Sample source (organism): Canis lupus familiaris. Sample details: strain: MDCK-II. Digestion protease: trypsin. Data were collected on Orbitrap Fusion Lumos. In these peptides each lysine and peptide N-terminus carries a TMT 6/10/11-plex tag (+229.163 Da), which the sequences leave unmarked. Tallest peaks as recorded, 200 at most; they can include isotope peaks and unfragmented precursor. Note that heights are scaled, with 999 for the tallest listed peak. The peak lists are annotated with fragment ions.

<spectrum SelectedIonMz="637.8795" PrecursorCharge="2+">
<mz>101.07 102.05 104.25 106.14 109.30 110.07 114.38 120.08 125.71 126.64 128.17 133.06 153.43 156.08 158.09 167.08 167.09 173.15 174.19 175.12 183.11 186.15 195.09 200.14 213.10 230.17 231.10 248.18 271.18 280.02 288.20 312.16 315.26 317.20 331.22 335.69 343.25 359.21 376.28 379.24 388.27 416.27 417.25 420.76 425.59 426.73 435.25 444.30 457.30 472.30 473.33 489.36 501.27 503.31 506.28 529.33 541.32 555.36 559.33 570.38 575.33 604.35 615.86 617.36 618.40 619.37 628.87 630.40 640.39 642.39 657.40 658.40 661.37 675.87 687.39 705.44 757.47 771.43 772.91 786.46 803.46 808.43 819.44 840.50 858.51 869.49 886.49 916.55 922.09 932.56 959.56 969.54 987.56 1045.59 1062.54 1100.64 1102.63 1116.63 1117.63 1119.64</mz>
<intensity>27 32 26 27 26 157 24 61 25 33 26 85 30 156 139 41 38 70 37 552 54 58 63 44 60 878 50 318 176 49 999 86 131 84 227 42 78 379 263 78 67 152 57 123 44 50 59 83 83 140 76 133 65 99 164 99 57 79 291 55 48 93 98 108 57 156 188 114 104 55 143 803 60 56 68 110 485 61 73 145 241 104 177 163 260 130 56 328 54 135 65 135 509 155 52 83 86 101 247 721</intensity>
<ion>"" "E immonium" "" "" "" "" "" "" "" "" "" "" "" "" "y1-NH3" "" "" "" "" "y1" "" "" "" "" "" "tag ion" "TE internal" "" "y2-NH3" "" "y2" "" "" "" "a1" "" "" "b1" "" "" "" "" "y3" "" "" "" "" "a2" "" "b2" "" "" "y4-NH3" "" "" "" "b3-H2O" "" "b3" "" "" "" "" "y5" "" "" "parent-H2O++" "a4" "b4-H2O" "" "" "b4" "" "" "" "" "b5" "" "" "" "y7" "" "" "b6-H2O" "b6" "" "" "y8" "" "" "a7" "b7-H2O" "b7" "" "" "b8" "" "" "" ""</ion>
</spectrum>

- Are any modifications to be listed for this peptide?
  No reportable modification.

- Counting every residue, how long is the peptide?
  Number of residues: 9.

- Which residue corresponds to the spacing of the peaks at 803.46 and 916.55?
  The step is 113.09; leucine or isoleucine (L/I) has residue mass 113.08 and matches it.

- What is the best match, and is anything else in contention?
  ELSVVTELR (prob. 99%)

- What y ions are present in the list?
  y1, y2, y3, y5, y7 and y8.